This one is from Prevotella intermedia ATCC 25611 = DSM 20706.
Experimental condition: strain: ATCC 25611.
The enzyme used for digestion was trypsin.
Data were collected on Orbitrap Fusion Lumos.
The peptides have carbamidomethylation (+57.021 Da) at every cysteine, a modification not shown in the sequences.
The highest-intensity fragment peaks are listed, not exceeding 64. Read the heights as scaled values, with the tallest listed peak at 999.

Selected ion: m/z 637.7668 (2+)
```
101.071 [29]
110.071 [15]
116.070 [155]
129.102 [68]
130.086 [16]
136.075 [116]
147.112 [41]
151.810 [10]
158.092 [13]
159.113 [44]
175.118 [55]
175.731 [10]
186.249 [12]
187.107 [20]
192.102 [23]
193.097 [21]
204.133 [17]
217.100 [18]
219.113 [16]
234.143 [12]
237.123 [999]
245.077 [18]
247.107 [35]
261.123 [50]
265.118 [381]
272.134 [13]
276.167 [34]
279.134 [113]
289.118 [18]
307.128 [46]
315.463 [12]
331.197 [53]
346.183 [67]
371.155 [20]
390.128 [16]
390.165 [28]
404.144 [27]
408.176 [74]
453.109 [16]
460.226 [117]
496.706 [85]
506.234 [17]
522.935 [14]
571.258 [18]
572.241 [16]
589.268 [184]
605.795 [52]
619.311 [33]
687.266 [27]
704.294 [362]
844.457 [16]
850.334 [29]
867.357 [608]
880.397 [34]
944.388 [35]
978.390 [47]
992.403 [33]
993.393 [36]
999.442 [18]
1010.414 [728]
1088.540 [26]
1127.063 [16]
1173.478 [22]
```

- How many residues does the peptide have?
  10 residues in total.

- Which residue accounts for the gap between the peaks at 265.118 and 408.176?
  It works out to 143.058, which fits glutamate (E) with methylation (residue mass 143.058).

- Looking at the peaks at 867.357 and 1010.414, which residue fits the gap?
  The gap is 143.057, which matches glutamate (E) with methylation, residue mass 143.058.

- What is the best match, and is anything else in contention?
  TYE[+14.0157]YDENGNR (confidence 90%)

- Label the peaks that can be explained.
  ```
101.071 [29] unknown
110.071 [15] unknown
116.070 [155] unknown
129.102 [68] unknown
130.086 [16] unknown
136.075 [116] immonium Y
147.112 [41] unknown
151.810 [10] unknown
158.092 [13] y1-NH3+
159.113 [44] unknown
175.118 [55] y1+
175.731 [10] unknown
186.249 [12] unknown
187.107 [20] unknown
192.102 [23] unknown
193.097 [21] unknown
204.133 [17] unknown
217.100 [18] unknown
219.113 [16] unknown
234.143 [12] unknown
237.123 [999] a2+
245.077 [18] internal DE
247.107 [35] b2-H2O+
261.123 [50] unknown
265.118 [381] b2+
272.134 [13] y2-NH3+
276.167 [34] unknown
279.134 [113] internal YE[+14.0157]-CO
289.118 [18] internal YE[+14.0157]-H2O
307.128 [46] internal YE[+14.0157]
315.463 [12] unknown
331.197 [53] unknown
346.183 [67] y3+
371.155 [20] unknown
390.128 [16] unknown
390.165 [28] b3-H2O+
404.144 [27] unknown
408.176 [74] b3+
453.109 [16] unknown
460.226 [117] y4+
496.706 [85] y8-H2O++
506.234 [17] unknown
522.935 [14] unknown
571.258 [18] y5-H2O+
572.241 [16] y5-NH3+
589.268 [184] y5+
605.795 [52] unknown
619.311 [33] unknown
687.266 [27] y6-NH3+
704.294 [362] y6+
844.457 [16] unknown
850.334 [29] y7-NH3+
867.357 [608] y7+
880.397 [34] unknown
944.388 [35] unknown
978.390 [47] unknown
992.403 [33] y8-H2O+
993.393 [36] y8-NH3+
999.442 [18] unknown
1010.414 [728] y8+
1088.540 [26] unknown
1127.063 [16] unknown
1173.478 [22] y9+
```

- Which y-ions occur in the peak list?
  y1, y3, y4, y5, y6, y7, y8 and y9.

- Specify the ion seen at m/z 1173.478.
  It is y9+ at m/z 1173.478: the last 9 residues (YEYDENGNR), charge 1+.